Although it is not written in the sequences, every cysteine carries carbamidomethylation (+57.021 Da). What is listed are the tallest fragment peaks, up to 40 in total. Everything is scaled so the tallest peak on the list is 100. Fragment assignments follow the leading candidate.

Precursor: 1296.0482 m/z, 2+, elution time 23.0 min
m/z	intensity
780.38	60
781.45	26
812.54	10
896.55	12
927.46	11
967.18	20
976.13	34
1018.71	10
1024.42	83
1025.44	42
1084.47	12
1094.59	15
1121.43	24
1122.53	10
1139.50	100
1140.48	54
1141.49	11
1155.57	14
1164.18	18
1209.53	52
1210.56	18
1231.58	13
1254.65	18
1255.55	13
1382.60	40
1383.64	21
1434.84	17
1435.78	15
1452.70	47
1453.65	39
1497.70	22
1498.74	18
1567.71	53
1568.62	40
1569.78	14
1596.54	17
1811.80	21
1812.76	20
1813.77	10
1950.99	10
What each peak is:
y9+: 1139.50
y8+: 1024.42
y6+: 780.38
y9+ M+1: 1140.48
b13+: 1567.71
b10+: 1209.53
b12+: 1452.70
y8+ M+1: 1025.44
b13+ M+1: 1568.62
y11+: 1382.60
b12+ M+1: 1453.65
y16++: 976.13
y6+ M+1: 781.45
y9-H2O+: 1121.43
y12+: 1497.70
b15+: 1811.80
y11+ M+1: 1383.64
y16-H2O++: 967.18
b15+ M+1: 1812.76
y10+: 1254.65
y12+ M+1: 1498.74
b10+ M+1: 1210.56
y19++: 1164.18
b9+: 1094.59
y10+ M+1: 1255.55
y18++: 1084.47
y15++: 927.46
y9-H2O+ M+1: 1122.53
y16+: 1950.99
Leading candidate: TYCSEPEKVDKDN[+0.9840]EDFQESNR [probable, 95%]
Calculated mass: 2590.0766 Da | Explained intensity: 87% | Bond coverage: 10 of 20 | Protein match: Ceruloplasmin (CP, P00450) | Protein positions: 238-258 | Measured neutral mass: 2590.082 Da

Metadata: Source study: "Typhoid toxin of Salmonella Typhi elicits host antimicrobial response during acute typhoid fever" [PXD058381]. Origin (species): Homo sapiens. Experimental condition: material: blood plasma, immunodepleted of 14 abundant proteins. The proteins were cleaved with trypsin. Spectra from LTQ Orbitrap Elite, fragmentation method CID. The fragment scans are low resolution (about ±0.5 m/z).